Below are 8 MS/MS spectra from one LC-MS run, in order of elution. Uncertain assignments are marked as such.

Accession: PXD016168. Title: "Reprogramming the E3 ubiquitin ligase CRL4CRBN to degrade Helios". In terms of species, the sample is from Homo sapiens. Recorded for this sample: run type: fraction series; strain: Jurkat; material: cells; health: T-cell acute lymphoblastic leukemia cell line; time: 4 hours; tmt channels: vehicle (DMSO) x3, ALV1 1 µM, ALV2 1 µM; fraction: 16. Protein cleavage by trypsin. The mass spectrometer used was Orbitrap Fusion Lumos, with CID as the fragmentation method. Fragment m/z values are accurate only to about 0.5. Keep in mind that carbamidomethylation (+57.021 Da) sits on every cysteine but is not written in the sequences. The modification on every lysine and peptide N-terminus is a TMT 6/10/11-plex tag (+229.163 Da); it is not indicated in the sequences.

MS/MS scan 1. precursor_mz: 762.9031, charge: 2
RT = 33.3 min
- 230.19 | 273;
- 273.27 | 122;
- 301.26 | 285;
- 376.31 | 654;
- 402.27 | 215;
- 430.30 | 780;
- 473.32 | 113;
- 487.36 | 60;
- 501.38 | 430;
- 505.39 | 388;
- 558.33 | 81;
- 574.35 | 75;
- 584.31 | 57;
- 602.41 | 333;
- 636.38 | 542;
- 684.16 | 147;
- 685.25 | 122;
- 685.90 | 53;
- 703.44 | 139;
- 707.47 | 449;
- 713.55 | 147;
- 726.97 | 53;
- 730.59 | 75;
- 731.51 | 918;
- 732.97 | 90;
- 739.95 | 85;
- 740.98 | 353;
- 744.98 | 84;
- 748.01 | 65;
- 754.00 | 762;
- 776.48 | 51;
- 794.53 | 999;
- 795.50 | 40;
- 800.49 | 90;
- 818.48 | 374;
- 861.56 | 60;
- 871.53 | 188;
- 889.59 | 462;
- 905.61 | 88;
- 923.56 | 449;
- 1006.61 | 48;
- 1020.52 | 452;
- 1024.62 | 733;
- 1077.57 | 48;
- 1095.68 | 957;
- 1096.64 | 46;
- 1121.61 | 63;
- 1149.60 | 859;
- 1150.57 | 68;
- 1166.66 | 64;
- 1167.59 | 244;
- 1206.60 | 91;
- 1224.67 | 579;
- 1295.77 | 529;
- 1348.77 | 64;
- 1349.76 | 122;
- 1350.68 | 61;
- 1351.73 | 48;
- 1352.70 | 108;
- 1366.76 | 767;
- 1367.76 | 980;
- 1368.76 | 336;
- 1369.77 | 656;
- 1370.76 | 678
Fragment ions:
754.00	prec-18^2
1224.67	y10
707.47	b4
818.48	y7
301.26	b1
703.44	y6
273.27	a1
1206.60	y10-18
800.49	y7-18
574.35	b3-18
1006.61	b7
Match: AQYDDIATRSR, 0.85 or other, 0.15

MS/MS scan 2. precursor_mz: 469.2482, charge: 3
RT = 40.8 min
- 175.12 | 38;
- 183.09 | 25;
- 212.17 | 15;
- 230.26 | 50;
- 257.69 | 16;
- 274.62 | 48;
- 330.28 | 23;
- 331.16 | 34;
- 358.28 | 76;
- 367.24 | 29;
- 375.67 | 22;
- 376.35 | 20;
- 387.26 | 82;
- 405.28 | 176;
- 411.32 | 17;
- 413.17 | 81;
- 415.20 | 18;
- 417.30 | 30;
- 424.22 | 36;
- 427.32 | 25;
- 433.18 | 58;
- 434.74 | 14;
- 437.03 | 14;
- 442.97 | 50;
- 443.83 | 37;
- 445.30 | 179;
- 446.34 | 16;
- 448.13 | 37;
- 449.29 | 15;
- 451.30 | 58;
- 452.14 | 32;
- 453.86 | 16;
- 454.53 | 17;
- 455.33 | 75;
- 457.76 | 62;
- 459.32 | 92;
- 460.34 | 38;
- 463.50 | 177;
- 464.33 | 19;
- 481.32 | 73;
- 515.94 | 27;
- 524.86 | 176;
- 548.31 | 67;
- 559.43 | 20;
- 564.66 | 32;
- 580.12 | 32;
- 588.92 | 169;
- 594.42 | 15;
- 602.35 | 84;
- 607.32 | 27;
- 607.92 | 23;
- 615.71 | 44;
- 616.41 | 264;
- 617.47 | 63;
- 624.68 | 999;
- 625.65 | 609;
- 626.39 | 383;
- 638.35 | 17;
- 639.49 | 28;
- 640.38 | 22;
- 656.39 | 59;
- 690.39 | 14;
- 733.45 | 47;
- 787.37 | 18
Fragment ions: none
Match: unidentified

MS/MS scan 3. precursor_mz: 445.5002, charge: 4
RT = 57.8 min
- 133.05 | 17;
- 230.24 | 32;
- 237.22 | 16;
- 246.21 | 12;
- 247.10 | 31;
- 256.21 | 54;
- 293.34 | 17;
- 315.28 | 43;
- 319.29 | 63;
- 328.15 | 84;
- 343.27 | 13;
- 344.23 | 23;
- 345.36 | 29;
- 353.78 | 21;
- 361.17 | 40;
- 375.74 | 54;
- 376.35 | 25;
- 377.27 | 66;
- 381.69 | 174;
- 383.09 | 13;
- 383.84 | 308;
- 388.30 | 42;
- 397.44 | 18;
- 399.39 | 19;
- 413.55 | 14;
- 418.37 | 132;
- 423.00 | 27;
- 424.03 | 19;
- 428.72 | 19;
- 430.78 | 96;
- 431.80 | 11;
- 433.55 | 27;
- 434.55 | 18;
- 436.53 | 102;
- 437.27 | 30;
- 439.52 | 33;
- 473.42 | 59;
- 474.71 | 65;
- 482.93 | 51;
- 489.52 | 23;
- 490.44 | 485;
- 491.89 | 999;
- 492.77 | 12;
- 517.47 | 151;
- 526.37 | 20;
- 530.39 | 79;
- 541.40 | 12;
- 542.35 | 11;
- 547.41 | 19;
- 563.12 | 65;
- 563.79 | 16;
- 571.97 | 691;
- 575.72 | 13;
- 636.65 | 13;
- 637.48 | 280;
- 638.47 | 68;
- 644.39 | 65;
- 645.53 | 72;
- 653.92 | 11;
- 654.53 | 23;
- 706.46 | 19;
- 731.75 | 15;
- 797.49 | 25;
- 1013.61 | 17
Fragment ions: none
Match: no confident match

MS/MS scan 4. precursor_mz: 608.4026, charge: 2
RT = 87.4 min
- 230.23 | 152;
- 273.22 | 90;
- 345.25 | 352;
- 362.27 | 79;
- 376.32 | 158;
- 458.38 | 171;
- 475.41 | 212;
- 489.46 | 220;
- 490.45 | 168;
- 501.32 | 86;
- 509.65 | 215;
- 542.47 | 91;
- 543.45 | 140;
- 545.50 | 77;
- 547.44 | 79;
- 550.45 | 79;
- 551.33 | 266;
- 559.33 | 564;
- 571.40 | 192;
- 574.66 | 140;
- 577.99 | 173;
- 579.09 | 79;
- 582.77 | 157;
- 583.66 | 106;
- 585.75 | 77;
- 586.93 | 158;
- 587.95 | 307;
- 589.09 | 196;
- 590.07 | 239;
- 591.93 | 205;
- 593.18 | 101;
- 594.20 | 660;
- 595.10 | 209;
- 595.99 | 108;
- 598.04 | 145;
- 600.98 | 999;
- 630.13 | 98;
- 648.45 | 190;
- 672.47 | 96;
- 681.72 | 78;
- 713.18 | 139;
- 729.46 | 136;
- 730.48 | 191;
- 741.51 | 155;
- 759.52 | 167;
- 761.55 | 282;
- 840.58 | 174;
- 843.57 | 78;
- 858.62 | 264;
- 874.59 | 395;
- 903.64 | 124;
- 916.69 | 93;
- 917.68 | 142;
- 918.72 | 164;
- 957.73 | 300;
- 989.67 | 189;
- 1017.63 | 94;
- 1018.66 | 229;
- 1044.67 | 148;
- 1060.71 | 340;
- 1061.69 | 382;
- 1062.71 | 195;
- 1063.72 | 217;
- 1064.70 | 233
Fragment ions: none
Match: none found

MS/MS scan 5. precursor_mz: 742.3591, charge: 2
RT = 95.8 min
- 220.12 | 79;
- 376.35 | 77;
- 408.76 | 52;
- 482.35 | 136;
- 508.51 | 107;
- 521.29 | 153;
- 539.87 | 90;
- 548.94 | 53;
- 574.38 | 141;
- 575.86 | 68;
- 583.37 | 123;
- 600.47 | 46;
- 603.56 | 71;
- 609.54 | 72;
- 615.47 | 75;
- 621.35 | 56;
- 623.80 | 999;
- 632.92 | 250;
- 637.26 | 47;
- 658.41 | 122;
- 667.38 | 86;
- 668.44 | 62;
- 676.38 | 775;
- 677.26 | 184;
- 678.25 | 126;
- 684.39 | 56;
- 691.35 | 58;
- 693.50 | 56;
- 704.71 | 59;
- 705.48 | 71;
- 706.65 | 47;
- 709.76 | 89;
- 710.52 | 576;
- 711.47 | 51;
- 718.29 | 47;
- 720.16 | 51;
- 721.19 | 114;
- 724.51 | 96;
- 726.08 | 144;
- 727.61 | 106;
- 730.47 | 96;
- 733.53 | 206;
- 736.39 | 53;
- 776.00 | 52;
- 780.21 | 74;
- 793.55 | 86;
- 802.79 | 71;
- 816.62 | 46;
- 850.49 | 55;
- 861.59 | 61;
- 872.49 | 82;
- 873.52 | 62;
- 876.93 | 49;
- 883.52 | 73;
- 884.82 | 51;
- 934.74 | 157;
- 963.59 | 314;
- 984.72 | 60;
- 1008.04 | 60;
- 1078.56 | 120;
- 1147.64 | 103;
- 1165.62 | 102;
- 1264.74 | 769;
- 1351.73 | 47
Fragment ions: none
Match: unknown

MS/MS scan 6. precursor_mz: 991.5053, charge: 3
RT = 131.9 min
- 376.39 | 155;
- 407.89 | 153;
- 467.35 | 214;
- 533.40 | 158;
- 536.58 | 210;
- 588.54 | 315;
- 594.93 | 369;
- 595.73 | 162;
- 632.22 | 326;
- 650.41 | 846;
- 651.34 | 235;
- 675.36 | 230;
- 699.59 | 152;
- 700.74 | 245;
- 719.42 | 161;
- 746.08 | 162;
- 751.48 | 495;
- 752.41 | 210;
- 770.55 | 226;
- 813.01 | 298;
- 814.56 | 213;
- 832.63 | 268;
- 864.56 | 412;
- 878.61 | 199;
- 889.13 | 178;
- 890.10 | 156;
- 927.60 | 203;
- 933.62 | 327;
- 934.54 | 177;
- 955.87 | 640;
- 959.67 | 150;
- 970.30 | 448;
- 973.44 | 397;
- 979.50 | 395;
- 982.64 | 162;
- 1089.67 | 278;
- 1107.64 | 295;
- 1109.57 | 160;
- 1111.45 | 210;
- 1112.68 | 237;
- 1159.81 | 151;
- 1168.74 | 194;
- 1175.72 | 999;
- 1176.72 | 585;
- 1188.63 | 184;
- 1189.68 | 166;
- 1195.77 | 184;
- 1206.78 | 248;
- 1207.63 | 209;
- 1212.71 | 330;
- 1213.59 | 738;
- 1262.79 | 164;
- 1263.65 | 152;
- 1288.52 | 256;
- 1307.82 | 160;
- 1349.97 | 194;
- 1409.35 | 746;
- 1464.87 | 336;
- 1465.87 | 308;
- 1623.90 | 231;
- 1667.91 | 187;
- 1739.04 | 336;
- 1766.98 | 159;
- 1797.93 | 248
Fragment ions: none
Match: unidentified

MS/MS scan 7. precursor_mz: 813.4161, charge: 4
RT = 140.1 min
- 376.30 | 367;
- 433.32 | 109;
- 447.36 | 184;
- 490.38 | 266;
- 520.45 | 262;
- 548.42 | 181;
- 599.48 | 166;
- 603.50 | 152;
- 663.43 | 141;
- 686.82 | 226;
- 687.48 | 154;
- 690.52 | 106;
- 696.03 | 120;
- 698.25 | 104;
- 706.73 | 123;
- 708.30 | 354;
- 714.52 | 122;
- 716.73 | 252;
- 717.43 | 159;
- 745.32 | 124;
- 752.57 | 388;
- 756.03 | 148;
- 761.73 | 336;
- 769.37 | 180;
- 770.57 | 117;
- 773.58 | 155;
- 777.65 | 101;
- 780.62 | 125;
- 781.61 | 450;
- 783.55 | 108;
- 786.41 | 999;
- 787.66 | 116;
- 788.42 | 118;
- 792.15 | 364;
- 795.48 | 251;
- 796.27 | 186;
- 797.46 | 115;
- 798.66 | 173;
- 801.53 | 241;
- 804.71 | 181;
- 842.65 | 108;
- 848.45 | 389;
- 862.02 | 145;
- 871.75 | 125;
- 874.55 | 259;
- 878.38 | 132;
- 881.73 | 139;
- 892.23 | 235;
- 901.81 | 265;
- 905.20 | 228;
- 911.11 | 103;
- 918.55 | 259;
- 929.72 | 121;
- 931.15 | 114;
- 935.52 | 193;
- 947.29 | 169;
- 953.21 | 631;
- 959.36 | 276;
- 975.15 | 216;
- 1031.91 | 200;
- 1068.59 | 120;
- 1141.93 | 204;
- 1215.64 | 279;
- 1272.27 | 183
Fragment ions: none
Match: unknown

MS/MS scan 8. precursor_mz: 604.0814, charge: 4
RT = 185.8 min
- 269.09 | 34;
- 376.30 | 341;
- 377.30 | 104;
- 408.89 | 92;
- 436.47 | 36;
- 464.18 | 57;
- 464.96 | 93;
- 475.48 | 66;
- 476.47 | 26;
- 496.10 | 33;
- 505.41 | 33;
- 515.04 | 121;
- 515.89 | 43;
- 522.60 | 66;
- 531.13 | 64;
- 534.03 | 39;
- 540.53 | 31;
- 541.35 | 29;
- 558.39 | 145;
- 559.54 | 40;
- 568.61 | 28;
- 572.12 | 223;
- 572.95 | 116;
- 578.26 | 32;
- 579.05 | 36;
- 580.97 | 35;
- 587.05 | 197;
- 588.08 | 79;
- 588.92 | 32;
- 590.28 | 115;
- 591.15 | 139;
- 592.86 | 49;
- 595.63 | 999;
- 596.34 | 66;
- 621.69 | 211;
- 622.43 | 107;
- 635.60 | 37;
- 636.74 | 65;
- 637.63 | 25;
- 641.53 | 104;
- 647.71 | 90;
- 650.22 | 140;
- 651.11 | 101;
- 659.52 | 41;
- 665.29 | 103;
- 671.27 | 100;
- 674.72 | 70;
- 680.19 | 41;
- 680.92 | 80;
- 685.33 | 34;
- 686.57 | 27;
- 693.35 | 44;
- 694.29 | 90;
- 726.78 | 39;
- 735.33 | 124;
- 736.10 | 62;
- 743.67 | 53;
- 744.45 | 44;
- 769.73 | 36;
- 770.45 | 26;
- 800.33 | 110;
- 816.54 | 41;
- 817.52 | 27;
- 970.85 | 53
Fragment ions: none
Match: no confident match